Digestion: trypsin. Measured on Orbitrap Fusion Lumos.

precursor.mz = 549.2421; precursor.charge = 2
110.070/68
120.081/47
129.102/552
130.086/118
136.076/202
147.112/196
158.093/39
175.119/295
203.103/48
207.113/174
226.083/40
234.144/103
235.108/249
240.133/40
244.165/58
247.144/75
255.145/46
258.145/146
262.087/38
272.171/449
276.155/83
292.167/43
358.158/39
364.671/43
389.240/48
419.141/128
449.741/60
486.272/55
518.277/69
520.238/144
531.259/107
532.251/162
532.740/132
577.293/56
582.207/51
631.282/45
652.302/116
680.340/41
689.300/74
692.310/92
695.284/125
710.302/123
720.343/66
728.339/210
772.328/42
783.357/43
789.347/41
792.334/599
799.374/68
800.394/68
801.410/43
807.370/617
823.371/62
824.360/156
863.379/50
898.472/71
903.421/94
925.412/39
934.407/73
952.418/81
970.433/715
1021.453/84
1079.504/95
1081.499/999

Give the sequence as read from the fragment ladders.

The neutral mass calculated from the precursor m/z 549.2421 and charge 2+ is 1096.470 Da.

y series (read from the C-terminus; start 19.018, water plus a proton):
y1 147.112: +128.094 = K
y2 244.165: +97.053 = P
y? 695.284: +451.119 = a gap (residues unknown)
y? 792.334: +97.050 = P
y? 863.379: +71.045 = A
y? 934.407: +71.028 = A
How far from the last y ion to MH+? 163.07 = Y

Combined: YAAP[gap 451.119]PK. These steps give only the mass of each gap.

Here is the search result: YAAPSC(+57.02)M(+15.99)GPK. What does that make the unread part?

451.119 Da is SC(+57.02)M(+15.99)G, whose residues add up to 451.120.
Whole peptide: calculated 1096.468 Da, measured 1096.470.

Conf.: high
Identified fragments: 147.112 -> y1; 244.165 -> y2; 695.284 -> y6; 792.334 -> y7; 863.379 -> y8; 934.407 -> y9; 235.108 -> b2; 129.102 -> y1-H2O; 130.086 -> y1-NH3; 631.282 -> y6-CH4SO; 728.339 -> y7-CH4SO; 799.374 -> y8-CH4SO; 207.113 -> a2; 240.133 -> internal AAP; 136.076 -> immonium Y
Likely co-fragmented peptide: KYSSDEIEK, 2+, precursor 549.77. Ions: 276.155 -> y2; 292.167 -> b2; 389.240 -> y3; 710.302 -> b6; 720.343 -> y6; 807.370 -> y7; 952.418 -> b8; 970.433 -> y8